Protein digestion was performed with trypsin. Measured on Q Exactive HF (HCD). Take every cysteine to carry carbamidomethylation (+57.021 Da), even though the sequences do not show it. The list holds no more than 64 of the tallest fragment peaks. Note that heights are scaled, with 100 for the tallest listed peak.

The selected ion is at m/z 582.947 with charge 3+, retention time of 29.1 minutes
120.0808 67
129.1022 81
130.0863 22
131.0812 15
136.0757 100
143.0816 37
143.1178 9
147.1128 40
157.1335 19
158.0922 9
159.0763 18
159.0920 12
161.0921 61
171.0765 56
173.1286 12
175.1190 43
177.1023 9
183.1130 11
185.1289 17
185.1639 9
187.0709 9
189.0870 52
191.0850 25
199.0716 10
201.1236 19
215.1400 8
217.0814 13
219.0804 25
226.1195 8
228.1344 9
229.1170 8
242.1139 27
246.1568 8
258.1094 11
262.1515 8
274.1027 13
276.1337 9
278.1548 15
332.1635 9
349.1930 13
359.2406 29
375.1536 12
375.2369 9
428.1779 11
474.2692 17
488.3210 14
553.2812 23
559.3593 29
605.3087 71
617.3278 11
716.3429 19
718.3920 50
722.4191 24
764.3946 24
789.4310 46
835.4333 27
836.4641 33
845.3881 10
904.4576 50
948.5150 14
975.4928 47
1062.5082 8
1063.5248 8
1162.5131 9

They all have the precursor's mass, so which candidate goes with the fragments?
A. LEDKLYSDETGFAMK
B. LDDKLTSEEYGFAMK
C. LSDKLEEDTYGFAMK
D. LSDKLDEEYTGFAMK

It's B: LDDKLTSEEYGFAMK. Matching b and y ions: 4 for A, 8 for B, 6 for C and 6 for D.

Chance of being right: 99%
Peak labels: y1 147.1128 | y2 278.1548 | y3 349.1930 | y5 553.2812 | y6 716.3429 | y7 845.3881 | y10 1162.5131 | b2 229.1170 | y1-H2O 129.1022 | y1-NH3 130.0863 | y3-NH3 332.1635 | a2 201.1236 | internal GFA 276.1337 | imm(F) 120.0808 | imm(Y) 136.0757